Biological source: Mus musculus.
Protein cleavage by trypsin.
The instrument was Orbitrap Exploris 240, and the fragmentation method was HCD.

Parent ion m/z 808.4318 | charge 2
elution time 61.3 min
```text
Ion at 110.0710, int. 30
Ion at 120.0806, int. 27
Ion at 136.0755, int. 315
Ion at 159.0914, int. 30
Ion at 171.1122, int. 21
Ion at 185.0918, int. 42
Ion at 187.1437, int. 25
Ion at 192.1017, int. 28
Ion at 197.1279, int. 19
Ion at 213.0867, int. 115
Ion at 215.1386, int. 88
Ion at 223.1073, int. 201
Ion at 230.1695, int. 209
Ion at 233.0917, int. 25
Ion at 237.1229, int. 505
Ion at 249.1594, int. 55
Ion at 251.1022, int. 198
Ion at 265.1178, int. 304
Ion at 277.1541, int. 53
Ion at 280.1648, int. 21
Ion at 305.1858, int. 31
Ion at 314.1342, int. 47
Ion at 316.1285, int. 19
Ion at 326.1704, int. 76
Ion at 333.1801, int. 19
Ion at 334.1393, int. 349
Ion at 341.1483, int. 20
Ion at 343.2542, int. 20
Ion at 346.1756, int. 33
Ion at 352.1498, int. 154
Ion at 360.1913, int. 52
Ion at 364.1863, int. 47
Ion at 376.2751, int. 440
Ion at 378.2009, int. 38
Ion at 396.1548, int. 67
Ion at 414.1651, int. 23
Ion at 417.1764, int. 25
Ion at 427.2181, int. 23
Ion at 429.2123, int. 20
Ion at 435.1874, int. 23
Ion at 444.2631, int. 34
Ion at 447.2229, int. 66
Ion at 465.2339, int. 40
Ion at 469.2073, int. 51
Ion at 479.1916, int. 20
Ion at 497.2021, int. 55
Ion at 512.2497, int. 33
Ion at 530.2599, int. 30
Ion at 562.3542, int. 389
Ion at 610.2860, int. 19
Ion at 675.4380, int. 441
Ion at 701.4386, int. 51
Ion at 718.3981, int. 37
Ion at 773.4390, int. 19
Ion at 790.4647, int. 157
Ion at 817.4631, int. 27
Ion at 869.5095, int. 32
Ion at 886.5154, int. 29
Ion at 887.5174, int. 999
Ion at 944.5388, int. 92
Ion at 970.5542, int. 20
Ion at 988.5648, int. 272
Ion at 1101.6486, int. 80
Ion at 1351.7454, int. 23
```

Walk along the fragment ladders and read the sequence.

Precursor record: m/z 808.4318 | charge 2+ | neutral mass 1614.849 Da.

y ions in order from the C-terminus, measured from water plus a proton (19.018):
y1 376.2751: +357.2573 = K(+229.16)
y2 562.3542: +186.0791 = W
y3 675.4380: +113.0838 = L/I
y4 790.4647: +115.0267 = D
y5 887.5174: +97.0527 = P
y6 988.5648: +101.0474 = T
y7 1101.6486: +113.0838 = L/I
y9 1351.7454: +250.0968 = a gap, perhaps S + Y
Remaining mass between the last y ion and MH+: 264.11 = a gap, perhaps T + Y

b ladder, read from the N-terminal end, beginning with a proton (1.007):
b2 265.1178: +264.1105 = a gap, perhaps T + Y
b3 352.1498: +87.0320 = S

From b 352.1498, y 1101.6486 and the neutral mass: 163.07 = Y

Sequence with mass gaps: [gap 264.1105]SYLTPDLWK[TMT6plex]. L = Leu or Ile.

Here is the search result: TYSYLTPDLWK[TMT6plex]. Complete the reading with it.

264.1105 = TY (calculated 264.111)
Peptide mass: 1614.850 Da (calculated).

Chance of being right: 0.99
Peak identities: {"y1+": 376.28, "y2+": 562.35, "y3+": 675.44, "y4+": 790.46, "y5+": 887.52, "y5++": 444.26, "y6+": 988.56, "y7+": 1101.65, "y9+": 1351.75, "b2+": 265.12, "b3+": 352.15, "y4-NH3+": 773.44, "y5-H2O+": 869.51, "y6-H2O+": 970.55, "b3-H2O+": 334.14, "b4-H2O+": 497.20, "b5-H2O+": 610.29, "a2+": 237.12, "internal-PD-CO": 185.09, "internal-LT-CO": 187.14, "internal-LT-H2O": 197.13, "internal-PD": 213.09, "internal-LT": 215.14, "internal-YS-CO": 223.11, "internal-YS-H2O": 233.09, "internal-YL-CO": 249.16, "internal-YS": 251.10, "internal-YL": 277.15, "internal-TPD": 314.13, "internal-PDL": 326.17, "internal-SYL-H2O": 346.18, "internal-YLT-H2O": 360.19, "internal-SYL": 364.19, "internal-YLT": 378.20, "internal-YSY-H2O": 396.15, "internal-YSY": 414.17, "internal-LTPD": 427.22, "internal-SYLT": 465.23, "internal-PDLW": 512.25, "immonium Y": 136.08, "immonium W": 159.09, "tag ion": 230.17}